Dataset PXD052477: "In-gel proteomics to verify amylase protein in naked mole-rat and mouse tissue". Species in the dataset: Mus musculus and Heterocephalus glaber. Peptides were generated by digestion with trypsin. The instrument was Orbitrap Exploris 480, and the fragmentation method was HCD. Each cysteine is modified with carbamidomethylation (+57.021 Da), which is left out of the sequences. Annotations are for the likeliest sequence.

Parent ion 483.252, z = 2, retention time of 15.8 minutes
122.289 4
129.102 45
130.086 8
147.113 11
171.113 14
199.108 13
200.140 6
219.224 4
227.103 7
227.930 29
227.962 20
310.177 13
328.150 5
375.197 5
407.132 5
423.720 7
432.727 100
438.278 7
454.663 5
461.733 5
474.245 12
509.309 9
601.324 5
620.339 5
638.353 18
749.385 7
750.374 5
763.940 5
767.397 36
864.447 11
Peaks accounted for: y1 147.113 | y2 310.177 | y3 438.278 | y4 509.309 | y5 638.353 | y6 767.397 | y7 864.447 | y7^2+ 432.727 | b2 199.108 | b3 328.150 | y1-18 129.102 | y1-17 130.086 | y5-18 620.339 | y6-18 749.385 | y6-17 750.374 | y6-18^2+ 375.197 | y7-18^2+ 423.720 | a2 171.113 | precursor-18^2+ 474.245 | int(AK) 200.140 | int(PE) 227.103
Ranked matches:
1) TPEEAKYK [0.99]
Modifications: none
Calculated mass: 964.4866 Da
Share of listed intensity explained: 81%
Backbone bonds with an ion: 7 of 7
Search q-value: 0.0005
Precursor neutral mass: 964.489 Da
Cleavage: one end was not made by the enzyme